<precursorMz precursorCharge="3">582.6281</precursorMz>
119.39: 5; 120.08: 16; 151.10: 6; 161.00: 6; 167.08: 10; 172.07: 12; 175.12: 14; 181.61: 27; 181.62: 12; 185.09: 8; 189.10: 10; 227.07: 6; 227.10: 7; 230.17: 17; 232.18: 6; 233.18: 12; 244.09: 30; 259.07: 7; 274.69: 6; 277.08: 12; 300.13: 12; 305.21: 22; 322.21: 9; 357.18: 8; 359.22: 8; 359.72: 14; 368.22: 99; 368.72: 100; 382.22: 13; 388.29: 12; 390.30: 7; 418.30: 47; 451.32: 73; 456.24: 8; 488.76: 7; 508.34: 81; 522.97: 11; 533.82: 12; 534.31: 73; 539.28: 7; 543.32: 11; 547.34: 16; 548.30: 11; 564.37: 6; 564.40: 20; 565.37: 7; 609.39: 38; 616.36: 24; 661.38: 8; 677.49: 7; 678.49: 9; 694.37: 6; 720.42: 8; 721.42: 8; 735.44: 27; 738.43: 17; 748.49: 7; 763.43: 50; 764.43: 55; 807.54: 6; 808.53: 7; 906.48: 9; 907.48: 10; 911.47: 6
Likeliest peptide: (tmtpro)-LES(ph)FM(ox)ETGK(tmtpro)
Reliability: secure
PTMs: a TMTpro tag on the N-terminus, phosphorylation on S3, oxidation on M5 and a TMTpro tag on K9
Molecular formula: C61[13C]14H123N12[15N]4O26PS
Calculated mass: 1744.8604 Da
Intensity explained: 33%
Bonds covered: 6 of 8
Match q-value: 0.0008
Organism: Homo sapiens
Measured neutral mass: 1744.862 Da
Residues whose order the peaks leave open: S3-M5
Interpreted peaks:
119.39: 5 [unassigned]; 120.08: 16 [F immonium]; 151.10: 6 [unassigned]; 161.00: 6 [unassigned]; 167.08: 10 [unassigned]; 172.07: 12 [unassigned]; 175.12: 14 [unassigned]; 181.61: 27 [unassigned]; 181.62: 12 [unassigned]; 185.09: 8 [unassigned]; 189.10: 10 [unassigned]; 227.07: 6 [unassigned]; 227.10: 7 [unassigned]; 230.17: 17 [unassigned]; 232.18: 6 [unassigned]; 233.18: 12 [unassigned]; 244.09: 30 [unassigned]; 259.07: 7 [unassigned]; 274.69: 6 [unassigned]; 277.08: 12 [unassigned]; 300.13: 12 [unassigned]; 305.21: 22 [cleaved tag]; 322.21: 9 [unassigned]; 357.18: 8 [unassigned]; 359.22: 8 [unassigned]; 359.72: 14 [unassigned]; 368.22: 99 [unassigned]; 368.72: 100 [unassigned]; 382.22: 13 [unassigned]; 388.29: 12 [unassigned]; 390.30: 7 [a1]; 418.30: 47 [b1]; 451.32: 73 [y1]; 456.24: 8 [unassigned]; 488.76: 7 [unassigned]; 508.34: 81 [y2]; 522.97: 11 [unassigned]; 533.82: 12 [unassigned]; 534.31: 73 [unassigned]; 539.28: 7 [unassigned]; 543.32: 11 [unassigned]; 547.34: 16 [b2]; 548.30: 11 [unassigned]; 564.37: 6 [unassigned]; 564.40: 20 [unassigned]; 565.37: 7 [unassigned]; 609.39: 38 [y3]; 616.36: 24 [b3-H3PO4]; 661.38: 8 [unassigned]; 677.49: 7 [unassigned]; 678.49: 9 [unassigned]; 694.37: 6 [unassigned]; 720.42: 8 [y4-H2O]; 721.42: 8 [unassigned]; 735.44: 27 [unassigned]; 738.43: 17 [y4]; 748.49: 7 [unassigned]; 763.43: 50 [b4-H3PO4]; 764.43: 55 [unassigned]; 807.54: 6 [unassigned]; 808.53: 7 [unassigned]; 906.48: 9 [unassigned]; 907.48: 10 [unassigned]; 911.47: 6 [unassigned]

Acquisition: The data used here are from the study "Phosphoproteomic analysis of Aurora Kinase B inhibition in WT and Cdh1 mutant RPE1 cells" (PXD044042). Sample: Homo sapiens. Conditions of this sample: strain: RPE1; material: cells; tmt mix: wild type and Cdh1 mutant, barasertib and untreated. enzyme=trypsin. Instrument and fragmentation method: Orbitrap Eclipse, HCD.